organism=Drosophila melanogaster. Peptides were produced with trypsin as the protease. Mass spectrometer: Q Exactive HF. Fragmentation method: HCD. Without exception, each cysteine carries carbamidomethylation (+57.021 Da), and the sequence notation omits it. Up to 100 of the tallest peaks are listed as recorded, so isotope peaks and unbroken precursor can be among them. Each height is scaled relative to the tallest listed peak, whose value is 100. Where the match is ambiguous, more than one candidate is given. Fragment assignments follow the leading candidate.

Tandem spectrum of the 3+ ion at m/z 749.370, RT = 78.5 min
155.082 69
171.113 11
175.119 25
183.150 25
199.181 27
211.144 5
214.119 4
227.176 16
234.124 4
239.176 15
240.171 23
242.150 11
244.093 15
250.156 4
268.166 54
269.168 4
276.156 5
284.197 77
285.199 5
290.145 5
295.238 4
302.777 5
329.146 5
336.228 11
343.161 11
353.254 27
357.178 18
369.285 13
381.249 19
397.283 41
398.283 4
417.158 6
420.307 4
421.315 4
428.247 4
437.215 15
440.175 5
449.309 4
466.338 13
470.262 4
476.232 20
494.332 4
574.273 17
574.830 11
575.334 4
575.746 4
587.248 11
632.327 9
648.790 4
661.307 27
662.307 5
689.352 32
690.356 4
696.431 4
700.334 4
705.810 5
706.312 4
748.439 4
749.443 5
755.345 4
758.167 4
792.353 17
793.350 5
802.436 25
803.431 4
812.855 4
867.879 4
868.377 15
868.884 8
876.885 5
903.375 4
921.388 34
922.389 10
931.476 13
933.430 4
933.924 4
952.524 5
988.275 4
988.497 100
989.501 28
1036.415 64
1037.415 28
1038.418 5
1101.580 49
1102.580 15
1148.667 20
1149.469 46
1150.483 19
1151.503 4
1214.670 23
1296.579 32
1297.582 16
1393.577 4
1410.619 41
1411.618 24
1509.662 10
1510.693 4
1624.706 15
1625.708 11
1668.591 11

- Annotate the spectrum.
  {"175.12": "y1+ +R", "290.15": "y2+ +D", "437.22": "y3+ +F", "574.27": "y4+ +H", "661.31": "y5+ +S", "792.35": "y6+ +M", "921.39": "y7+ +E", "1036.42": "y8+ +D", "1296.58": "y10+ +FL", "648.79": "y10++", "1410.62": "y11+ +N", "705.81": "y11++", "1509.66": "y12+ +V", "755.35": "y12++", "1624.71": "y13+ +D", "812.86": "y13++", "876.89": "y14++ +Q", "933.43": "y15++ +L", "155.08": "b2+ +GP", "268.17": "b3+ +I", "381.25": "b4+ +L", "494.33": "b5+ +L", "903.38": "y7-H2O+", "1393.58": "y11-NH3+", "867.88": "y14-H2O++", "868.38": "y14-NH3++", "250.16": "b3-H2O+", "240.17": "a3+", "353.25": "a4+", "466.34": "a5+", "329.15": "internal-DVN", "343.16": "internal-QDV", "357.18": "internal-LQD", "470.26": "internal-LLQD", "269.17": "b3+ iso1", "662.31": "y5+ iso1", "706.31": "y11++ iso1", "793.35": "y6+ iso1", "868.88": "y14-NH3++ iso1", "922.39": "y7+ iso1", "933.92": "y15++ iso1", "1037.42": "y8+ iso1", "1038.42": "y8+ iso2", "1297.58": "y10+ iso1", "1411.62": "y11+ iso1", "1625.71": "y13+ iso1"}

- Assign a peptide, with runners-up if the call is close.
  GPILLQDVNFLDEMSHFDR
Match probability: 0.99
Likely also present: GIILIGEIGGVAEEK, charge 2, m/z 749.43; its peaks: b2+ 171.11, y2+ 276.16, b3+ 284.20, b4+ 397.28, y4+ 476.23, y6+ 632.33, y7+ 689.35, b7+ 696.43, y8+ 802.44, y9+ 931.48, y10+ 988.50, y11+ 1101.58, y12+ 1214.67